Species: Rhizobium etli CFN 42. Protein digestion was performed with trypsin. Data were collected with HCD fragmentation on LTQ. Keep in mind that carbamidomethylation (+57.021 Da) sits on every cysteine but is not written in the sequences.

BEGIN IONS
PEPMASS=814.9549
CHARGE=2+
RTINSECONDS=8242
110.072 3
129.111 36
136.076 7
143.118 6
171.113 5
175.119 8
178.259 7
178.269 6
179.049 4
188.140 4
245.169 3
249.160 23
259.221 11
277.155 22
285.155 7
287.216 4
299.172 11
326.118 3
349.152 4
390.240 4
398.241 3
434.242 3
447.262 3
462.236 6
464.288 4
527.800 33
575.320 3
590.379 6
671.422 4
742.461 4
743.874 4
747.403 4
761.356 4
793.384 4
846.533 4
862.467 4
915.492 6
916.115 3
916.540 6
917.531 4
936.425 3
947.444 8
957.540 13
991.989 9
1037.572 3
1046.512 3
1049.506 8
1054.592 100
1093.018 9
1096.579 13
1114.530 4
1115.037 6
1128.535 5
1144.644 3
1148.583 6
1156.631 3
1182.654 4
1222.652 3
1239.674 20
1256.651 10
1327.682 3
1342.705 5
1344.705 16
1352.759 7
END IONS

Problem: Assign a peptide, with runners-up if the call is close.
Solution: YIIGQPPLSAETLAR
Reliability: 0.99

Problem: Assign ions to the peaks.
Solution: 1054.592 -> y10; 527.800 -> y10 2+; 249.160 -> a2; 277.155 -> b2; 1239.674 -> y12; 957.540 -> y9; 299.172 -> internal-IGQ; 175.119 -> y1; 1352.759 -> y13; 136.076 -> imm. Y; 143.118 -> internal-IG-CO; 171.113 -> internal-IG; 747.403 -> y7; 390.240 -> b3; 1182.654 -> y11; 575.320 -> b5; 1222.652 -> y12-NH3; 1037.572 -> y10-NH3; 447.262 -> b4

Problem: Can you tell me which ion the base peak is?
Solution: mz=1054.592; ion=y10; description=the last 10 residues (PPLSAETLAR), charge 1+

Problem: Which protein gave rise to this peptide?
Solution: Probable phosphoglycerate oxidoreductase protein (RHE_PB00144, Q2K273), residues 57 to 71.

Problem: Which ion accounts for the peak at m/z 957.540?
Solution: The peak at m/z 957.540 belongs to y9, i.e. the last 9 residues (PLSAETLAR), charge 1+.

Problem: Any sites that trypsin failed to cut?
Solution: None present.